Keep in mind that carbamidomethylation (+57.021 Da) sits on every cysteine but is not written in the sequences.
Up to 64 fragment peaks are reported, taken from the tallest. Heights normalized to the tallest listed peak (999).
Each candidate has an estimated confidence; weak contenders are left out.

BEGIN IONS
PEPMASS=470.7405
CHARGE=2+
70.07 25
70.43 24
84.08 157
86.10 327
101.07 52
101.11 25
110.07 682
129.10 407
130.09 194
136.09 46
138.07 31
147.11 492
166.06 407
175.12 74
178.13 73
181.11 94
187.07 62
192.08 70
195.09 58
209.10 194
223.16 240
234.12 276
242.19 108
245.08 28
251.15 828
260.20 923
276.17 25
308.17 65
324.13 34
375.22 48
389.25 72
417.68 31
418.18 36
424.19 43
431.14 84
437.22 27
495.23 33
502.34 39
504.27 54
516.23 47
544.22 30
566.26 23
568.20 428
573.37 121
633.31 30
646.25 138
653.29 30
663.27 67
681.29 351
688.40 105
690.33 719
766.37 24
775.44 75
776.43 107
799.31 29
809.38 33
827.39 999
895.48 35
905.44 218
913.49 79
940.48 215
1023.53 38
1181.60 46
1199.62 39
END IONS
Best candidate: LHGEEDLK [near certain]
PTMs: none | Molecular formula: C40H65N11O15 | Calculated monoisotopic mass: 939.4662 Da | Precursor error: +0.3 ppm | Cleavages seen: 7 of 7 | Source protein: Anthranilate phosphoribosyltransferase (trpD, A0A3R8Z0A7) | Organism: Enterobacter cloacae | Order taken from the database: none
Fragment annotation:
m/z 827.39: y7
m/z 260.20: y2
m/z 251.15: b2
m/z 690.33: y6
m/z 110.07: immonium H
m/z 147.11: y1
m/z 129.10: y1-H2O
m/z 681.29: b6
m/z 86.10: immonium L/I
m/z 223.16: a2
m/z 940.48: precursor
m/z 130.09: y1-NH3
m/z 84.08: immonium K-NH3
m/z 242.19: y2-H2O
m/z 431.14: internal-GEED
m/z 663.27: b6-H2O
m/z 308.17: b3
m/z 187.07: internal-GE
m/z 195.09: internal-HG
m/z 504.27: y4
m/z 375.22: y3
m/z 324.13: internal-HGE
m/z 809.38: y7-H2O
m/z 653.29: a6
m/z 633.31: y5
m/z 245.08: internal-ED
m/z 437.22: b4
m/z 101.11: immonium K
m/z 566.26: b5

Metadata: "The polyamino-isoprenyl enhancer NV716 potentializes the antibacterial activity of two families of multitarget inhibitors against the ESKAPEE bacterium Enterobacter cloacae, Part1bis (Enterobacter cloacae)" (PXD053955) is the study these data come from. The sample comes from Enterobacter cloacae. Conditions of this sample: strain: ATCC 23355; material: cell lysate; extract: streptavidin enrichment of click-labelled proteins. The proteins had been digested by trypsin. Source instrument: Q Exactive Plus. Where isotope peaks gave a fragment's charge, it was converted to its singly charged m/z.